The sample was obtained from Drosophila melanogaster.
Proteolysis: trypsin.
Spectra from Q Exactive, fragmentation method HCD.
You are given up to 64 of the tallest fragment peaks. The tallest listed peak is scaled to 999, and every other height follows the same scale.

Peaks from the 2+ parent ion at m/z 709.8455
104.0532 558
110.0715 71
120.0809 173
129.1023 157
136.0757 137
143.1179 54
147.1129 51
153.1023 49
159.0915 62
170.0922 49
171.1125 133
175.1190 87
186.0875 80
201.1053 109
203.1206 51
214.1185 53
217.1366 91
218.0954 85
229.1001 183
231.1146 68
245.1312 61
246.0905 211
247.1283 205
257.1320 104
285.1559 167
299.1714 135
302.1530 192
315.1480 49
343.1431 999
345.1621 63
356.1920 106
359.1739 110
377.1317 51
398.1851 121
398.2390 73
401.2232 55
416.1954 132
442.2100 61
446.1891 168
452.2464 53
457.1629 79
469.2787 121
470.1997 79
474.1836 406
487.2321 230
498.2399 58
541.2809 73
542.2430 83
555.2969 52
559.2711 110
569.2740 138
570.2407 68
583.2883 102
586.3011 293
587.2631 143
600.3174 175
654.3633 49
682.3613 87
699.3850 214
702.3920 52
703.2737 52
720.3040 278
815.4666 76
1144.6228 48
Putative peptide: VAMVNAIPMNMLD
Confidence: 99%
Elemental formula: C60H103N15O18S3
Calculated mass: 1417.6768 Da
Precursor mass error: -0.2 ppm
Intensity explained: 54%
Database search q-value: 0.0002
From protein: FACT complex subunit spt16 (dre4, Q8IRG6)
Observed mass: 1417.676 Da
Peptide ends: one end was not made by the enzyme
Residues the ladder does not order: V1-A2, N5-A6, P8-M11, L12-D13
Ions assigned: 247.1283 y2, 720.3040 y6, 171.1125 b2, 302.1530 b3, 401.2232 b4, 586.3011 b6, 699.3850 b7, 703.2737 y6-17, 153.1023 b2-18, 498.2399 b5-17, 569.2740 b6-17, 682.3613 b7-17, 143.1179 a2, 285.1559 int VNA, 299.1714 int NAI, 343.1431 int PMN, 359.1739 int NML, 377.1317 int MNM, 398.2390 int VNAI, 416.1954 int AMVN, 474.1836 int PMNM, 587.2631 int PMNML, 104.0532 M immonium